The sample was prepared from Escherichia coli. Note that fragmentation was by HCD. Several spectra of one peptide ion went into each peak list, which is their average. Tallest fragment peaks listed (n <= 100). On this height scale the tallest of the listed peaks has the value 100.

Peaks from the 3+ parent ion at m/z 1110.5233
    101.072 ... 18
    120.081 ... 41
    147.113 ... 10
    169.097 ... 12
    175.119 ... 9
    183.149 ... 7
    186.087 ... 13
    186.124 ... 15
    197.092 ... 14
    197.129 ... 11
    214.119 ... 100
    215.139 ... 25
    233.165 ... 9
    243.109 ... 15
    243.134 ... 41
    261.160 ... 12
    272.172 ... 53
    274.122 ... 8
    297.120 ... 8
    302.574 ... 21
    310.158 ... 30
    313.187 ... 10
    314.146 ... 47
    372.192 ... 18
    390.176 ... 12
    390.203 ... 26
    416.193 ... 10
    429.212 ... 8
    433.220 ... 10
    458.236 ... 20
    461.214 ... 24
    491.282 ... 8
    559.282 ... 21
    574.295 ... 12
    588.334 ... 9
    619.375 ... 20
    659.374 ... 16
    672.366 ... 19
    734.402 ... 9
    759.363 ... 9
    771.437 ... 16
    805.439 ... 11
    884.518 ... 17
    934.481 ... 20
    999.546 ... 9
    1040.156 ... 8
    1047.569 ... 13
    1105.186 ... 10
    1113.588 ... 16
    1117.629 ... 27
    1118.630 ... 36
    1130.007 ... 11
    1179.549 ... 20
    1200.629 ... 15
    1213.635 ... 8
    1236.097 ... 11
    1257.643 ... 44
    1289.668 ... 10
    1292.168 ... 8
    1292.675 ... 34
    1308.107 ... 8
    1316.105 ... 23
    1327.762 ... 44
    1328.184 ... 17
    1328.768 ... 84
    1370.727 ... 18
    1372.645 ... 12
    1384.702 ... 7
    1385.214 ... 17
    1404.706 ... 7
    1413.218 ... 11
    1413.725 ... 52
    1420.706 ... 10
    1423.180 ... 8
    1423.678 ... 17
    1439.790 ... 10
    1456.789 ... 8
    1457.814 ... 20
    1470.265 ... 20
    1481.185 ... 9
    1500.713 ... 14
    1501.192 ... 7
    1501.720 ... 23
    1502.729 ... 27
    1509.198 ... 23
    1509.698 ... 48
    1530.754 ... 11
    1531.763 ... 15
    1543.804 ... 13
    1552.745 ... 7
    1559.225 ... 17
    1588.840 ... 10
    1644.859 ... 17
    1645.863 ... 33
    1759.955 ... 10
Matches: {"VNVGDTLC(+305.07)IVEAMKMMNQIEADKSGTVK": "99%"}
Modified residues: glutathionylation on C8; Bonds covered: 14 of 27; Protein match: Biotin carboxyl carrier protein of acetyl-CoA carboxylase (accB, P0ABD8); Residues: 109-136; Residues the ladder does not order: V1-N2, G4-D5, C8-M15, N17-Q18, S24-V27
Fragment matches:
mz,ion
101.072,Q immonium
147.113,y1
186.124,a2
197.092,b2-NH3
214.119,b2
313.187,b3
491.282,y5
619.375,y6
734.402,y7
805.439,y8
934.481,y9
1047.569,y10
1289.668,y12
1316.105,y21^2+
1372.645,y22^2+
1420.706,y13
1423.180,y23^2+
1423.678,y23^2+ 13C
1509.198,y25^2+
1509.698,y25^2+ 13C